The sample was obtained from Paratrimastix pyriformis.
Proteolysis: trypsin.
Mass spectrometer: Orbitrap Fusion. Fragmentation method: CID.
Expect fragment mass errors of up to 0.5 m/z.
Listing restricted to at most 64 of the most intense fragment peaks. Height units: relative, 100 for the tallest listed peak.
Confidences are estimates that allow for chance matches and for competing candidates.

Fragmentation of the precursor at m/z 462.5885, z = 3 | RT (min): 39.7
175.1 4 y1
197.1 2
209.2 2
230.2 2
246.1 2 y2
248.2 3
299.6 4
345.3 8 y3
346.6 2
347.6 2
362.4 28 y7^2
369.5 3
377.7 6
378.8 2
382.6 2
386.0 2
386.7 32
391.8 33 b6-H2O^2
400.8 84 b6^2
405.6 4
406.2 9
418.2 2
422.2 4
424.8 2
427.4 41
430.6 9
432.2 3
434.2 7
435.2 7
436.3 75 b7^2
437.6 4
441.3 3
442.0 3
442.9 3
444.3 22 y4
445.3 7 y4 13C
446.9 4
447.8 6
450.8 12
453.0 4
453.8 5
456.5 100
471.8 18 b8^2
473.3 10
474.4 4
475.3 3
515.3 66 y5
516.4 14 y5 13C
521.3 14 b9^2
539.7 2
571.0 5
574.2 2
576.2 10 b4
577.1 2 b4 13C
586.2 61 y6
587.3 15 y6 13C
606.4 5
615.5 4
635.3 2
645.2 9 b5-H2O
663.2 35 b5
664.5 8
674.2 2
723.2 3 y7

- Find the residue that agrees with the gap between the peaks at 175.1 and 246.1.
  Gap 71.0: alanine (A), residue mass 71.0.

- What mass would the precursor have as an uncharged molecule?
  First m/z − 1.00728, then × 3: 1384.744 Da.

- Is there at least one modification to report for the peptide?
  Yes. To report: a TMT 6/10/11-plex tag on the N-terminus.

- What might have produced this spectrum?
  [+229.1629]-GGMTSHAAVVAR (99%)

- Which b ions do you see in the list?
  b4, b5, b6, b7, b8 and b9.